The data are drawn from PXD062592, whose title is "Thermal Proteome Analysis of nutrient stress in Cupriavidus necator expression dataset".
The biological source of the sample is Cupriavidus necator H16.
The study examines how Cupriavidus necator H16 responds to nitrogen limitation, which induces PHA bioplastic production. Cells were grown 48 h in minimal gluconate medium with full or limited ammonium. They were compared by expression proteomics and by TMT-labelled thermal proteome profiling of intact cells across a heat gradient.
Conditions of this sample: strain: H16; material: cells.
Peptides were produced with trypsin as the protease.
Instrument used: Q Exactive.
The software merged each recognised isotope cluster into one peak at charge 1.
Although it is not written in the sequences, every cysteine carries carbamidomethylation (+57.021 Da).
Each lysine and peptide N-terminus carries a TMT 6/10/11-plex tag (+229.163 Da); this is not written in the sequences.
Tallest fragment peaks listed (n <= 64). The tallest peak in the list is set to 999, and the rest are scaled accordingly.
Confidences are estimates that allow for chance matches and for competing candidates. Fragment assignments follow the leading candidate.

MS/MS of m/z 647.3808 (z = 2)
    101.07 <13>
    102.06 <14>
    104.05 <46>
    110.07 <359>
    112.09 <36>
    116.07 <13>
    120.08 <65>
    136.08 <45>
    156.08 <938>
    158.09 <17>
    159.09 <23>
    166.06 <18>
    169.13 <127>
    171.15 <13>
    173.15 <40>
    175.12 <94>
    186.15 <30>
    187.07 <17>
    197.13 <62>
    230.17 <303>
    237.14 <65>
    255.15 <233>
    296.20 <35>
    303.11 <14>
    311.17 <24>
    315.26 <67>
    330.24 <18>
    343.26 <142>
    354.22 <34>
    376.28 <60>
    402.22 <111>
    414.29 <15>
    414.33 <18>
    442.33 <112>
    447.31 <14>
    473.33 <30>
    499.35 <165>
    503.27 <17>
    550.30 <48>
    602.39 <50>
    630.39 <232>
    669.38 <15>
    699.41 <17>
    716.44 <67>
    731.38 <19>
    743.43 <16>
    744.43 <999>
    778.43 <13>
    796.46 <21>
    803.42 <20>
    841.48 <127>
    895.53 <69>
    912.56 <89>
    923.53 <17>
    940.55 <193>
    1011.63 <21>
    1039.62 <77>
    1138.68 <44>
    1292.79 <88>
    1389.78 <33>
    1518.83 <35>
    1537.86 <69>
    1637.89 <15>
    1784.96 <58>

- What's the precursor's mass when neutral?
  Evaluating 2 × (m/z − 1.00728) gives 1292.747 Da.

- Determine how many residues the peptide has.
  Number of residues: 10.

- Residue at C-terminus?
  Histidine, symbol H.

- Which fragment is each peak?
  imm(M) = 104.05, imm(H) = 110.07, y1 = 156.08, internal-PV-CO = 169.13, internal-PV = 197.13, intact tag = 230.17, y2-H2O = 237.14, y2 = 255.15, internal-PVV = 296.20, internal-GMN = 303.11, internal-NPV = 311.17, a1 = 315.26, b1 = 343.26, y3 = 354.22, a2 = 414.33, b2 = 442.33, b3 = 499.35, a4 = 602.39, b4 = 630.39, a5 = 716.44, b5 = 744.43, b6 = 841.48, a7 = 912.56, b7-NH3 = 923.53, b7 = 940.55, a8 = 1011.63, b8 = 1039.62

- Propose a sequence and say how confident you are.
  LVGMNPVVVH 99%